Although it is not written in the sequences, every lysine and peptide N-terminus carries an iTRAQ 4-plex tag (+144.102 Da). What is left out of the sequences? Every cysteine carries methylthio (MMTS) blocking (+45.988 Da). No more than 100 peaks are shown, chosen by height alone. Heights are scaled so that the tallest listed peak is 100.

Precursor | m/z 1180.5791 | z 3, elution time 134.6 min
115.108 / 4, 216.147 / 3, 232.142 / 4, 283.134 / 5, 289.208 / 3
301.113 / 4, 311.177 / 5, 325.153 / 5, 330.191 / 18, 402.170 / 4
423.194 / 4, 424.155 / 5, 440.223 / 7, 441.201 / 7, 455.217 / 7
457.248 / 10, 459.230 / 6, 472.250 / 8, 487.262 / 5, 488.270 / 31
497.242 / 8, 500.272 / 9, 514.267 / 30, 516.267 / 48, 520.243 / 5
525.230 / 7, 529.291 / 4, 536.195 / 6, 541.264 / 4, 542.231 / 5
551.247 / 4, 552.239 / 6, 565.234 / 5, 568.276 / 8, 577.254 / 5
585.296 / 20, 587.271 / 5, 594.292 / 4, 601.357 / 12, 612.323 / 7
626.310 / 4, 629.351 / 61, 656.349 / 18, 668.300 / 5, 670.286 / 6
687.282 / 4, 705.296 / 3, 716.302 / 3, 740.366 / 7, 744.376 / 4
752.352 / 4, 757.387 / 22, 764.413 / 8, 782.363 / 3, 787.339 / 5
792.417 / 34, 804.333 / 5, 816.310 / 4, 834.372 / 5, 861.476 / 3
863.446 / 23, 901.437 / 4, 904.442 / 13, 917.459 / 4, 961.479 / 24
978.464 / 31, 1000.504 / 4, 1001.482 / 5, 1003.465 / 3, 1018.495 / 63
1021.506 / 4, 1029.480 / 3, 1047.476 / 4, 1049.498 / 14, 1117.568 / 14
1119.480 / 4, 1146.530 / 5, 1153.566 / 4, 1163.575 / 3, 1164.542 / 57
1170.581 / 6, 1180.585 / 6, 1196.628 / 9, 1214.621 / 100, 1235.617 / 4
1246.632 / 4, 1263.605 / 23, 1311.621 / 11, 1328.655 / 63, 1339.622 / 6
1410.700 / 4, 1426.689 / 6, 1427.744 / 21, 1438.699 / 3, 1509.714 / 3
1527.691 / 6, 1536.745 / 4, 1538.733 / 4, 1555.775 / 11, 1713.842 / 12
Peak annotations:
1214.621: y(13)
1328.655: y(14)
1018.495: y(11)
629.351: b(4)
1164.542: b(9)
516.267: b(3)
792.417: b(5)
488.270: a(3)
978.464: b(7)
514.267: y(5)
961.479: y(10)
863.446: b(6)
1263.605: b(10)
757.387: y(8)
1427.744: y(15)
585.296: y(6)
656.349: y(7)
330.191: b(2)
1049.498: b(8)
1117.568: y(12)
904.442: y(9)
601.357: a(4)
1713.842: y(18)
1311.621: y(14)-NH3
1555.775: y(16)
457.248: y(4)
1196.628: y(13)-H2O
764.413: a(5)
568.276: y(6)-NH3
472.250: y(10)-H2O++
497.242: y(5)-NH3
612.323: b(4)-NH3
740.366: y(8)-NH3
440.223: y(4)-NH3
1527.691: b(12)
1426.689: b(11)
1146.530: b(9)-H2O
1001.482: y(11)-NH3
1235.617: a(10)
115.108: reporter ion
232.142: y(2)
1410.700: y(15)-NH3
1538.733: y(16)-NH3
1000.504: y(11)-H2O
216.147: b(1)
1509.714: b(12)-H2O
Best candidate: ANWLYADADVYTNGQGTQVNPVGGFTAAGPQGR
Match probability: 0.99
Alternatives: none close
PTMs: only the fixed ones | Formula: C153[13C]3H231N44[15N]O50 | Error: +4.7 ppm | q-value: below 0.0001 | Precursor neutral mass: 3538.715 Da

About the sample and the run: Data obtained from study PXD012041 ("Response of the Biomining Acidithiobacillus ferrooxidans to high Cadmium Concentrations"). The analysed material came from Acidithiobacillus ferrooxidans ATCC 53993. Sample details: strain: ATCC 53993; material: cells; itraq mix: control (114), adapted to 100 mM CdSO4 (115), 60 min shock in 75 mM CdSO4 (116). The peptides result from digestion with trypsin. Tandem mass spectra were obtained on TripleTOF 5600.